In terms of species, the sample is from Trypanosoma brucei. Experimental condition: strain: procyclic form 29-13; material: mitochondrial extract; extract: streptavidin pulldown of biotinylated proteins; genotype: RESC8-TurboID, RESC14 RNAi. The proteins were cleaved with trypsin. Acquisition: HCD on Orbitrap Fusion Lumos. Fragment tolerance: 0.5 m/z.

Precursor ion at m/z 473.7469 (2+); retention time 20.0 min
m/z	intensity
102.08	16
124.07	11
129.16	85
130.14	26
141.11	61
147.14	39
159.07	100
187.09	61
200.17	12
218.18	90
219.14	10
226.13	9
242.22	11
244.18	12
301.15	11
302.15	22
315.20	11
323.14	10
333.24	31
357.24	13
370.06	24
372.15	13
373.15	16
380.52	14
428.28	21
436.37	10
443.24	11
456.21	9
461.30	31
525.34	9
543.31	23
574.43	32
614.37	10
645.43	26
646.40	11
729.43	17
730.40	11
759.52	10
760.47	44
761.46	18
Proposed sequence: DAKEVADAK (0.99)
Modifications: none; Molecular formula: C39H67N11O16; Theoretical neutral mass: 945.4767 Da; Matched intensity: 55%; Bonds covered: 6 of 8; Protein match: ATP-dependent RNA helicase (Tb05.45E22.570, Q57Z22); Position in protein: 528-536; Organism: Trypanosoma brucei; Observed mass: 945.479 Da; Order taken from the database: D1-A2, E4-V5
Identified fragments:
147.14,y1 +K
218.18,y2 +A
333.24,y3 +D
760.47,y7
187.09,b2 +DA
315.20,b3 +K
543.31,b5 +EV
614.37,b6 +A
729.43,b7 +D
129.16,y1-H2O
200.17,y2-H2O
525.34,b5-H2O
159.07,a2
761.46,y7 M+1